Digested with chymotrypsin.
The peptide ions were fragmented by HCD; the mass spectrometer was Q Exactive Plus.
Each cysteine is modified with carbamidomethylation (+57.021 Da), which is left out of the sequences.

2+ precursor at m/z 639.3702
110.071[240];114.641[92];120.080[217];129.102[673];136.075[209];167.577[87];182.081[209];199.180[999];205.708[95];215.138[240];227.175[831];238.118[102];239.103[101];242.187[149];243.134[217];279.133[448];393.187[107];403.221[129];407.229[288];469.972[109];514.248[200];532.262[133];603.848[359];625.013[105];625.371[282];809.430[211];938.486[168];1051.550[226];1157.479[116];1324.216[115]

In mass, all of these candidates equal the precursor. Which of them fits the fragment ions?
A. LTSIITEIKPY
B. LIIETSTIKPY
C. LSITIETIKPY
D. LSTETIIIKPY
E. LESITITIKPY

Result: B, LIIETSTIKPY. Matching the b and y ions to the spectrum gives 4 for A, 7 for B, 3 for C, 4 for D and 4 for E.

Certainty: confident, 99%
Peak labels: 136.075 immonium Y, 182.081 y1, 199.180 a2, 215.138 internal-TI, 227.175 b2, 242.187 internal-IK, 243.134 internal-IE, 279.133 y2, 403.221 internal-TSTI, 407.229 y3, 809.430 y7, 938.486 y8, 1051.550 y9